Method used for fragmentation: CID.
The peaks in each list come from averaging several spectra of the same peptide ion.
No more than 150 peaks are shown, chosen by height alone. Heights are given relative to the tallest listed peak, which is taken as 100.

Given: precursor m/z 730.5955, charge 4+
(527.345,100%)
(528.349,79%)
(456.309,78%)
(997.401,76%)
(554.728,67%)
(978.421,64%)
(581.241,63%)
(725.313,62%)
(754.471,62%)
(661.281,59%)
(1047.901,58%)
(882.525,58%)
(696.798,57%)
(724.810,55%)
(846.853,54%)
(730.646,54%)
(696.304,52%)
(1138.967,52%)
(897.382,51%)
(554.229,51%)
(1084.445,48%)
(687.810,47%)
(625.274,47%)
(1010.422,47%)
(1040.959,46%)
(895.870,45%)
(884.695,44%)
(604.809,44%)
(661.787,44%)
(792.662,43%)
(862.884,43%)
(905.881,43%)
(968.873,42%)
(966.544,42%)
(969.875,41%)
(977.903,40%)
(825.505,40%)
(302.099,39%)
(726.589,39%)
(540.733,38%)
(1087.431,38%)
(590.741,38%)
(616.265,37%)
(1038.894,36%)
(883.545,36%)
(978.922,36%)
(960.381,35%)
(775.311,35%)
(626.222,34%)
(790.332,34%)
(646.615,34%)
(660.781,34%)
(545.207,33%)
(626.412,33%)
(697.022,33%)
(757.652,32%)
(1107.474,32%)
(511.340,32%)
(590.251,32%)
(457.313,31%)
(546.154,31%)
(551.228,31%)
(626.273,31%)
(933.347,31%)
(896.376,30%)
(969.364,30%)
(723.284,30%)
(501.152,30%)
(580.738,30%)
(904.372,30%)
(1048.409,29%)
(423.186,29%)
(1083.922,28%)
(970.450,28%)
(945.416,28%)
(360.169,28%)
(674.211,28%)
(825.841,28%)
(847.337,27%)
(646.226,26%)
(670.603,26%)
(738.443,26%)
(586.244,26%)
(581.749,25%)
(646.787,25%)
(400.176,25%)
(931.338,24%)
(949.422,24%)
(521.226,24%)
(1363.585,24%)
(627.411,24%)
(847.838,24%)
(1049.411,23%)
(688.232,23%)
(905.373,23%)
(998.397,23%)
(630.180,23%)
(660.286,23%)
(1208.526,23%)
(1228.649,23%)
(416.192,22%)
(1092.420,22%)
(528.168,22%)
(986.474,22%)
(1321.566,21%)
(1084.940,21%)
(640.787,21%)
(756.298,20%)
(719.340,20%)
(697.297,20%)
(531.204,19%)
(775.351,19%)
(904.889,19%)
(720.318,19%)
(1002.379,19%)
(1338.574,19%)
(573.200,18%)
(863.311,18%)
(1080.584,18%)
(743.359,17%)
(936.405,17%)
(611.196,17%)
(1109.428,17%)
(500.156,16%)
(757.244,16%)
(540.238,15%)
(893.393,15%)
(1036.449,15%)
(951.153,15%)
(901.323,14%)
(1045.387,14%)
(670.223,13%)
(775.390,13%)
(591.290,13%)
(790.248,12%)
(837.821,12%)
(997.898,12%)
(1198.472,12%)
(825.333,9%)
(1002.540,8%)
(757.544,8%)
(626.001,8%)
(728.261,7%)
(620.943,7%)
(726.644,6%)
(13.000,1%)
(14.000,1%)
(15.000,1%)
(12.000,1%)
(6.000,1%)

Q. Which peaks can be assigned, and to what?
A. y4 = 456.309, y5 = 527.345, y6 = 626.412, y7 = 754.471, y8 = 825.505, y9 = 882.525, b5 = 591.290, b6 = 720.318, b8 = 978.421, b9++ = 554.229, b11++ = 625.274, b12++ = 660.781, b13++ = 696.304, b14++ = 724.810, b16++ = 846.853, b18++ = 968.873, b20++ = 1047.901, y10-NH3 = 966.544, y11-H2O = 1080.584, b10-H2O++ = 580.738, b10-NH3++ = 581.241, b11-H2O++ = 616.265, b20-H2O++ = 1038.894, y4 M+1 = 457.313, b9++ M+1 = 554.728, b10-NH3++ M+1 = 581.749, y6 M+1 = 627.411, b13++ M+1 = 696.798, b13++ M+2 = 697.297, b14++ M+1 = 725.313, b18++ M+1 = 969.364, b18++ M+2 = 969.875, b20++ M+1 = 1048.409

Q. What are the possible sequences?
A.
  EHRPAEEEEAAAAGEDEDTGAQVAPIVK | very high, 99%

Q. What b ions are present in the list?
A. b5, b6, b8, b9, b11, b12, b13, b14, b16, b18 and b20.

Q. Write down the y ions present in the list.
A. y4, y5, y6, y7, y8 and y9.

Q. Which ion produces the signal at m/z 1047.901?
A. At m/z 1047.901 the ion is b20++, which denotes the first 20 residues (EHRPAEEEEAAAAGEDEDTG), charge 2+.